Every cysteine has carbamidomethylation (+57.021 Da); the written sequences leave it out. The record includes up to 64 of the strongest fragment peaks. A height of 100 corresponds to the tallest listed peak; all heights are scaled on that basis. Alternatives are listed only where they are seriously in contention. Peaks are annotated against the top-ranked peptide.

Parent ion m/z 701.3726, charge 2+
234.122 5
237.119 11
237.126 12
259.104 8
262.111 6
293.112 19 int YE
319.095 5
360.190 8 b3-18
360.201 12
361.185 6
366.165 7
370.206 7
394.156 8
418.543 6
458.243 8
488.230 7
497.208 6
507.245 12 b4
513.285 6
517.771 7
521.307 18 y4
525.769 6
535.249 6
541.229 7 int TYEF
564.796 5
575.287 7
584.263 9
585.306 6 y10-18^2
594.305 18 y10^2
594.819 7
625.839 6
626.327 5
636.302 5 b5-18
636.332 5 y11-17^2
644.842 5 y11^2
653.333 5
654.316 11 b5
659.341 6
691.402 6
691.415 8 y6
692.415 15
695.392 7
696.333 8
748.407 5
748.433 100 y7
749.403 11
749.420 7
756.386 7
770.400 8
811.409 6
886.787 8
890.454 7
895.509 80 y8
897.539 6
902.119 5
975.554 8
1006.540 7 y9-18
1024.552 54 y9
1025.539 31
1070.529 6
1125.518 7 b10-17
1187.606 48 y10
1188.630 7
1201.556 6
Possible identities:
1. ITYEFGGIFNLK	99%
Modifications: none; Formula: C68H100N14O18; Explained intensity: 54%; Backbone bonds with an ion: 7 of 11; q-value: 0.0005; Taxon: Candidatus Lokiarchaeum

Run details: The origin of the sample is Candidatus Lokiarchaeum ossiferum. The proteins had been digested by trypsin. Data acquired on timsTOF HT.